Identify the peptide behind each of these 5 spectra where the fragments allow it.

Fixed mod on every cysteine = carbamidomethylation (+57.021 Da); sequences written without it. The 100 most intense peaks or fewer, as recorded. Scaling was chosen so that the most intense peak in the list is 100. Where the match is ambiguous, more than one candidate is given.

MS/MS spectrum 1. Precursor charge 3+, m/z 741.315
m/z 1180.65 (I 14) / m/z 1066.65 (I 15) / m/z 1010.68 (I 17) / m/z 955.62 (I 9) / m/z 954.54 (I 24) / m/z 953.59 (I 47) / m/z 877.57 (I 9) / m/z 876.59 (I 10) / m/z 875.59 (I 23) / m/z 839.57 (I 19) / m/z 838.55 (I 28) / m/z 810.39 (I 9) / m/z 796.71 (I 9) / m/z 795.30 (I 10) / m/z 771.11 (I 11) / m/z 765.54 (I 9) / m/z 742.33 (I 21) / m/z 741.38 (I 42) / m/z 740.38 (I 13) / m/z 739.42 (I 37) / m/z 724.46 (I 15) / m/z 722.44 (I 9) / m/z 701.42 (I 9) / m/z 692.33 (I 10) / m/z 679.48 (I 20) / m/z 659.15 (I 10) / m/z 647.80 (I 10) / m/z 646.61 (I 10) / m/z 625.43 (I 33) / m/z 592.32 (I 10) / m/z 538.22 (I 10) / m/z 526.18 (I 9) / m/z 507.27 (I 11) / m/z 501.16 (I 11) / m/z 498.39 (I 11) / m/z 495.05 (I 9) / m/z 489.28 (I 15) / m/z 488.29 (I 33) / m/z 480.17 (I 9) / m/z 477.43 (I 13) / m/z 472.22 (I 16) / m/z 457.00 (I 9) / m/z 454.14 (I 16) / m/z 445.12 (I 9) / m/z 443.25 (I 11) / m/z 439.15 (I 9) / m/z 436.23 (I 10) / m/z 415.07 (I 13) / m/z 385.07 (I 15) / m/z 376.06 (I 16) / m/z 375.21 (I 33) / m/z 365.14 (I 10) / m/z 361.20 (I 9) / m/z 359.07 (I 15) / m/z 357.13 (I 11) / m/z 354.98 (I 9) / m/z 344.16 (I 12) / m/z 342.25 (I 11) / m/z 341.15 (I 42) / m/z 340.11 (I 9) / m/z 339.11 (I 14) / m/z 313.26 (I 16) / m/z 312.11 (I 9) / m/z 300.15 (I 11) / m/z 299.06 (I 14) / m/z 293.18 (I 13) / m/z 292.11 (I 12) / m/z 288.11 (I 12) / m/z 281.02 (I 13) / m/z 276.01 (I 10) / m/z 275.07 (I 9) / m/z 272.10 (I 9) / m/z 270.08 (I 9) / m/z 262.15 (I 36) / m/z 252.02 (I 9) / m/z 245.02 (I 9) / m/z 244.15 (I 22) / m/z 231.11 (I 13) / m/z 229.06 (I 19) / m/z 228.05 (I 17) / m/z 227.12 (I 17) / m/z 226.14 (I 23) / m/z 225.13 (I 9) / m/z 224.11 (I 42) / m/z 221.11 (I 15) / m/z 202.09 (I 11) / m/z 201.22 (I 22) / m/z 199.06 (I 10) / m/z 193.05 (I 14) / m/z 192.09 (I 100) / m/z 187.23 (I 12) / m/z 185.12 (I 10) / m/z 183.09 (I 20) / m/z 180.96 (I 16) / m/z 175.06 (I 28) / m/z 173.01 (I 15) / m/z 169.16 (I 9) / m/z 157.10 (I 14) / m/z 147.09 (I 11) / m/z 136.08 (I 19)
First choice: LDDGDS[+79.9663]DDENLDVNHIISR, confident, 99%
PTMs: phosphorylation on S6 | Observed mass: 2220.923 Da
What each peak is: 175.06 y1+, 262.15 y2+, 375.21 y3+, 488.29 y4+, 625.43 y5+, 838.55 y7+, 953.59 y8+, 1066.65 y9+, 1180.65 y10+, 229.06 b2+, 344.16 b3+, 875.59 b16-H3PO4++, 489.28 y4+ isotope, 839.57 y7+ isotope, 954.54 y8+ isotope

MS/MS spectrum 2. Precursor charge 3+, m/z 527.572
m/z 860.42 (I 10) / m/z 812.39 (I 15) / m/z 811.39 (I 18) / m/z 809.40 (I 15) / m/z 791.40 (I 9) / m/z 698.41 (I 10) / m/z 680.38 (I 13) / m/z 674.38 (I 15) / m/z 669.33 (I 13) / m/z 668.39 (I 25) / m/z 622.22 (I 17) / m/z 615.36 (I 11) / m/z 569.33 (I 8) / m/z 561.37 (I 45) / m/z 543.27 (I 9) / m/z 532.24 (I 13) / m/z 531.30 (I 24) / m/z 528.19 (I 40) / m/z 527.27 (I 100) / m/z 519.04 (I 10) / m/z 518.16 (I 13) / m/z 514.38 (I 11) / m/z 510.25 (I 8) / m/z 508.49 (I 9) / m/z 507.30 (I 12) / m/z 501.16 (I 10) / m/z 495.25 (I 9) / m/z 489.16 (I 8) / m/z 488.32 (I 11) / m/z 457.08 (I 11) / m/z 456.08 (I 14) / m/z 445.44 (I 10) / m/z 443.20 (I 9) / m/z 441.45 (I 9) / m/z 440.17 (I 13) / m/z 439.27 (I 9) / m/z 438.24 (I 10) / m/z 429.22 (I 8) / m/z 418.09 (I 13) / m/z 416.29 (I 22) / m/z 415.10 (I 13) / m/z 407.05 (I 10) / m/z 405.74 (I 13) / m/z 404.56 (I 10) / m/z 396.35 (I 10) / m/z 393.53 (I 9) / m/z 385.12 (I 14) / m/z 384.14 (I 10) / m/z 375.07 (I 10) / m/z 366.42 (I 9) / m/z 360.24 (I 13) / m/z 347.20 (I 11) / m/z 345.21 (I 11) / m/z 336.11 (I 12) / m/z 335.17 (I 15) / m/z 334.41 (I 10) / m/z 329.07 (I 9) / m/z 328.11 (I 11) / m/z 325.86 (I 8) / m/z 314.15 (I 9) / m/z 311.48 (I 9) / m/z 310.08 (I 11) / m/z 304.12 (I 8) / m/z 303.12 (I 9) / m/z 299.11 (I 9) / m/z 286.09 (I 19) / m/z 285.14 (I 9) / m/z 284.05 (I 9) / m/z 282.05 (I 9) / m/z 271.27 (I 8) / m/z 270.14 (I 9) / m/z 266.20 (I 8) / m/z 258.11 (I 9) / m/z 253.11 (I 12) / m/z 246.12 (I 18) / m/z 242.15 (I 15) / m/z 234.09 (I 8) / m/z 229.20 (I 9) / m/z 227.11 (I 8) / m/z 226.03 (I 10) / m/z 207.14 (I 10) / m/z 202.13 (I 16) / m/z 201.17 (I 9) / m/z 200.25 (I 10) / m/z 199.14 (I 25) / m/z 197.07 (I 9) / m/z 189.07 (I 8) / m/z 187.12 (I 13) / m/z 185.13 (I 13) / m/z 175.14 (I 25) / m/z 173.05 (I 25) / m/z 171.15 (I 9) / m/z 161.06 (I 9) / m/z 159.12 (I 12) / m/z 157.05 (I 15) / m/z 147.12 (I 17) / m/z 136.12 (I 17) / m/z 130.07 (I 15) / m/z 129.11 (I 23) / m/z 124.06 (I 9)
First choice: STT[+79.9663]HDVGEISNNVK, tentative, 45%; or ST[+79.9663]THDVGEISNNVK, doubtful, 30%; or S[+79.9663]TTHDVGEISNNVK, doubtful, 20%
Observed mass: 1579.694 Da
What each peak is, assuming the first: 147.12 y1+, 246.12 y2+, 360.24 y3+, 561.37 y5+, 674.38 y6+, 860.42 y8+, 189.07 b2+, 622.22 b5+, 668.39 b12++, 129.11 y1-H2O+, 229.20 y2-NH3+, 543.27 y5-H2O+, 161.06 a2+, 495.25 parent-H3PO4+++

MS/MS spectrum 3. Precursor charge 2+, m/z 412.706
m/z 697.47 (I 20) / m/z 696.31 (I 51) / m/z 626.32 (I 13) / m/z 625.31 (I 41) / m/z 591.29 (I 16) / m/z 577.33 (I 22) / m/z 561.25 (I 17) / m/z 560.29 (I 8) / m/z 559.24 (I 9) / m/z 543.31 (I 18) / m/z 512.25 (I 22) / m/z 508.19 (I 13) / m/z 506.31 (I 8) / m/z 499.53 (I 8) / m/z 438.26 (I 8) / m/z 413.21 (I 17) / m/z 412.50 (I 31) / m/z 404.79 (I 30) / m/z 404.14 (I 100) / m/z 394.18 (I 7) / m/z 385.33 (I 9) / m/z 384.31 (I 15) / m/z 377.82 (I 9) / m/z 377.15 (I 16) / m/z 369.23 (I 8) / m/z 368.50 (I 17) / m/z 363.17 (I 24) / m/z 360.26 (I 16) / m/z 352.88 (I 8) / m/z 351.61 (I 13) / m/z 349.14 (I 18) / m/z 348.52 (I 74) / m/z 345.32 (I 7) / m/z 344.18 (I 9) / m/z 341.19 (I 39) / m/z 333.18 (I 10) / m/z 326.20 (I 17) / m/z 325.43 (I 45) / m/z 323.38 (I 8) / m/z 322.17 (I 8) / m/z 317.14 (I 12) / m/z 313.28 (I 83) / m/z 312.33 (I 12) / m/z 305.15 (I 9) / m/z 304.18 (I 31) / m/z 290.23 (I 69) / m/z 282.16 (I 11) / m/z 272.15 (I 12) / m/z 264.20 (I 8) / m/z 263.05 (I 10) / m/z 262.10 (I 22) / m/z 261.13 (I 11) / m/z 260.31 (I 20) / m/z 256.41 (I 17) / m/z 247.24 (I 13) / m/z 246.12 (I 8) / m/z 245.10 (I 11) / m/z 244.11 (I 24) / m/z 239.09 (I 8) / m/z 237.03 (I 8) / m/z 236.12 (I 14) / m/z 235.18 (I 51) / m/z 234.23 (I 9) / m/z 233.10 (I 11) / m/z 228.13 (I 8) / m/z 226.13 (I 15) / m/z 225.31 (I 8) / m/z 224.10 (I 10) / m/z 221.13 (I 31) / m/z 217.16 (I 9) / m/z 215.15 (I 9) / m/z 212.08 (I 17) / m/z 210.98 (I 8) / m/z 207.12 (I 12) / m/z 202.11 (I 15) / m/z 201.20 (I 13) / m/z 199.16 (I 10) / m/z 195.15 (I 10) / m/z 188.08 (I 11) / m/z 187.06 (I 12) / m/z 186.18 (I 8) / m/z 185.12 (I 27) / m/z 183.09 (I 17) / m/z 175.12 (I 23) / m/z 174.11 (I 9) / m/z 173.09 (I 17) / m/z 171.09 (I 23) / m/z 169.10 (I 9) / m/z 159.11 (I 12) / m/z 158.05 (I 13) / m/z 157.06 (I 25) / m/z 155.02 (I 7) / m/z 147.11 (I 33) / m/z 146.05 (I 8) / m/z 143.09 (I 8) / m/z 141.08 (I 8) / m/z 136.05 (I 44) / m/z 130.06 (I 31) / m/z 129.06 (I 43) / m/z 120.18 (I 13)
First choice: QALAVS[+79.9663]R, confident, 98%
PTMs: phosphorylation on S6 | Observed mass: 823.397 Da
What each peak is: 175.12 y1+, 512.25 y4+, 625.31 y5+, 696.31 y6+, 313.28 b3+, 384.31 b4+, 244.11 y2-H3PO4+, 183.09 b2-NH3+, 626.32 y5+ isotope, 697.47 y6+ isotope

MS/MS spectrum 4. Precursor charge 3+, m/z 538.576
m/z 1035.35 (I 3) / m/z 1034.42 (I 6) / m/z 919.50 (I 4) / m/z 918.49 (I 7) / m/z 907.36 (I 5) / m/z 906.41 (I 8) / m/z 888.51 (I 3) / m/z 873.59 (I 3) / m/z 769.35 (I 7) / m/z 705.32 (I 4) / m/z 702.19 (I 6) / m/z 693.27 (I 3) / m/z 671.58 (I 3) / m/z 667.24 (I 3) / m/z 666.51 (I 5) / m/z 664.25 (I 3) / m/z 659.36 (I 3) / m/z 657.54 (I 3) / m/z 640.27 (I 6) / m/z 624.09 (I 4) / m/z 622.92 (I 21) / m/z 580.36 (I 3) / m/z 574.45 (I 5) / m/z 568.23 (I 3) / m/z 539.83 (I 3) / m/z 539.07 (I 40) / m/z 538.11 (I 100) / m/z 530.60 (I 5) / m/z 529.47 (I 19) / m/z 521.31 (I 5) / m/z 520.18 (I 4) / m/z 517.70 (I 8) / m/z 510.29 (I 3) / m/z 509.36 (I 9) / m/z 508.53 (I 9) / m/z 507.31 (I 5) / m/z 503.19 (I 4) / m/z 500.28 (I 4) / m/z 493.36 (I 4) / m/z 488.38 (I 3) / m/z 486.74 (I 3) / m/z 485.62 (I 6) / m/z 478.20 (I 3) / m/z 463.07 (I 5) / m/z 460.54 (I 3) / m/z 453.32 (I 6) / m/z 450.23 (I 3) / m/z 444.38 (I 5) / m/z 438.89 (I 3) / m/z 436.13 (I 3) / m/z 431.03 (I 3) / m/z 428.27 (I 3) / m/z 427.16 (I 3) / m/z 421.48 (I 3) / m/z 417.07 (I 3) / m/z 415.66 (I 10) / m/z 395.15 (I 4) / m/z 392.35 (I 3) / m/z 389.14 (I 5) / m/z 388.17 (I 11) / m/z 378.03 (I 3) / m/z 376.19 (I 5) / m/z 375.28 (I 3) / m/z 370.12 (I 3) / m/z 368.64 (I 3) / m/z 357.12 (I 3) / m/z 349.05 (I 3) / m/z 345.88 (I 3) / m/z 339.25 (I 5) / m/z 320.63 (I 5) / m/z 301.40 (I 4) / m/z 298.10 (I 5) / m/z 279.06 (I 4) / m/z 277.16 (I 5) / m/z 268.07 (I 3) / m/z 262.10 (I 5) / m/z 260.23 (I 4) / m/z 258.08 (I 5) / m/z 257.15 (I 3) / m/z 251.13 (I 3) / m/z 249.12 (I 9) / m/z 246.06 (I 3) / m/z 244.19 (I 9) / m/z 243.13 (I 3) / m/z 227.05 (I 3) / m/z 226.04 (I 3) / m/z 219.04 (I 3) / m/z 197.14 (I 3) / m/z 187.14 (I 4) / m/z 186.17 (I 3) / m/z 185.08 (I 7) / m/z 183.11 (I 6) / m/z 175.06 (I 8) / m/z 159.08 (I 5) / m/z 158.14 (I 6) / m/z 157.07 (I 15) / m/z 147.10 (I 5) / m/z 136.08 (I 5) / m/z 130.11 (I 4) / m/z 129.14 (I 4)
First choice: IASPIQHEHDS[+79.9663]GSR, leaning, 70%; or IASPIQHEHDSGS[+79.9663]R, doubtful, 30%
Observed mass: 1612.706 Da
What each peak is, assuming the first: 175.06 y1+, 262.10 y2+, 185.08 b2+, 438.89 b8++, 507.31 b9++, 388.17 y4-H3PO4+, 640.27 y6-H3PO4+, 517.70 y9-H3PO4++, 244.19 a3+, 157.07 a2+ or y1-H2O+

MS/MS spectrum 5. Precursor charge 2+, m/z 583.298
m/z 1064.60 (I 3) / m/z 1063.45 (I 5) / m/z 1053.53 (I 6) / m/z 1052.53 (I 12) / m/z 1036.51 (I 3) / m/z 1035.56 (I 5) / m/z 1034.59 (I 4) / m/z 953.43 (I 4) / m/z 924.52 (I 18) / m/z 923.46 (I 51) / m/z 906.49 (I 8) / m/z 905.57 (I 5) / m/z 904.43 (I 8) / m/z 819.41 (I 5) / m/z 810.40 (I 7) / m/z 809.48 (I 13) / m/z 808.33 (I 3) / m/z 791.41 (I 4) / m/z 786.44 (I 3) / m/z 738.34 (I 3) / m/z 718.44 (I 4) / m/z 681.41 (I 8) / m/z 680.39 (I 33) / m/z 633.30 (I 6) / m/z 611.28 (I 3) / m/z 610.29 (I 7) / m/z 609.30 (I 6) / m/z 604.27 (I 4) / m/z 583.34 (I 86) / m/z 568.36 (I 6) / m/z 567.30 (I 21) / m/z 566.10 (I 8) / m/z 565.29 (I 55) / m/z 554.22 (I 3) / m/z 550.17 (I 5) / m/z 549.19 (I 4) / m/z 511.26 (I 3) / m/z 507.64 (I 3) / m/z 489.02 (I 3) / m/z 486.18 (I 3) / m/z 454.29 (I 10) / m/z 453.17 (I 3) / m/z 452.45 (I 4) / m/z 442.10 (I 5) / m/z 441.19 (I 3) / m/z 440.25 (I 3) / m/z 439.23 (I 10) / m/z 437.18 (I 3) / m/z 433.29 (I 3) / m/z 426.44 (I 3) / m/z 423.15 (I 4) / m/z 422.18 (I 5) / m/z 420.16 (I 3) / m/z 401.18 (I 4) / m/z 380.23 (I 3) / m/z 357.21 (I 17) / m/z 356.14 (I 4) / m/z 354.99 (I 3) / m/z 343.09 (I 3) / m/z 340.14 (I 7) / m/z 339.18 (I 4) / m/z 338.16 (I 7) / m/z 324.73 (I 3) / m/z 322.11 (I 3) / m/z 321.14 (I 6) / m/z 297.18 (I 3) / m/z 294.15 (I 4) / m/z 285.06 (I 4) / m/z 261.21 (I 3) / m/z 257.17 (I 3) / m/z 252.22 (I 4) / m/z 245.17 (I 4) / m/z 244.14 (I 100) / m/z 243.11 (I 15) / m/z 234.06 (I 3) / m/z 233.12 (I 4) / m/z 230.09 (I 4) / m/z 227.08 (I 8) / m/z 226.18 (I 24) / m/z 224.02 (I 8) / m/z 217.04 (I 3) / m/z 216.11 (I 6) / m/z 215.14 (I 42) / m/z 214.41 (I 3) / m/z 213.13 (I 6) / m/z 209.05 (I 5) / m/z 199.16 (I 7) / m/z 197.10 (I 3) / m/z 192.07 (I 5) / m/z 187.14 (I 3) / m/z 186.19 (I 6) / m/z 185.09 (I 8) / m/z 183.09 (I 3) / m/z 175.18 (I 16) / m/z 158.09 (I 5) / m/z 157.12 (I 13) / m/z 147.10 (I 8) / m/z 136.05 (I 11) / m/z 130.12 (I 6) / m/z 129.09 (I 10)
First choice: EILS[+79.9663]SAQIPK, fairly confident, 90%; or EILSS[+79.9663]AQIPK, doubtful, 5%
PTMs: phosphorylation on S4 | Observed mass: 1164.581 Da
What each peak is, assuming the first: 147.10 y1+, 244.14 y2+, 357.21 y3+, 923.46 y8+, 243.11 b2+, 356.14 b3+, 610.29 b5+, 809.48 b7+, 129.09 y1-H2O+, 226.18 y2-H2O+, 338.16 b3-H2O+, 791.41 b7-H2O+, 904.43 b8-H2O+, 215.14 a2+, 611.28 b5+ isotope, 905.57 b8-H2O+ isotope, 924.52 y8+ isotope

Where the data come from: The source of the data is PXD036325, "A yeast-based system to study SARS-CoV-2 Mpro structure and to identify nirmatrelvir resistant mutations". Species listed for the study: Saccharomyces cerevisiae and Caenorhabditis elegans. Acquisition was done on Orbitrap Fusion Lumos. Expect fragment mass errors of up to 0.5 m/z.